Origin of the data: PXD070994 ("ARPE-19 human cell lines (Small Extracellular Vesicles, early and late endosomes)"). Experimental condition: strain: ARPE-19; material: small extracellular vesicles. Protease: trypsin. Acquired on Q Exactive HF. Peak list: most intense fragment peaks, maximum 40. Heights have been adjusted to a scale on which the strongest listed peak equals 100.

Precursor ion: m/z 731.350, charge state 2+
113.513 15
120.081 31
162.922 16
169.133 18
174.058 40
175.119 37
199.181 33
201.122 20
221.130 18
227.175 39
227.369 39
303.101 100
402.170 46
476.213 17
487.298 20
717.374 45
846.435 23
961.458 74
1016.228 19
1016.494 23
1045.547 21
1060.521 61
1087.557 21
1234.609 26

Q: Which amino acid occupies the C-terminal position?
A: Arginine, i.e. R.

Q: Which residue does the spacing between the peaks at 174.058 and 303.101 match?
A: For a gap of 129.043, the match is glutamate (E), with residue mass 129.043.

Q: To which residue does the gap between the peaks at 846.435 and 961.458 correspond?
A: The two peaks differ by 115.023; this matches aspartate (D), residue mass 115.027.

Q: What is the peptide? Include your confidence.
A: [+42.0106]-MEVVDETEALQR
How sure: 99%

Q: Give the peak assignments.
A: y1 +R 175.119, y4 +ALQ 487.298, y7 +ETE 846.435, y8 +D 961.458, y9 +V 1060.521, b1 +[+42.0106]-M 174.058, b2 +E 303.101, b3 +V 402.170

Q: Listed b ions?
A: b1, b2 and b3.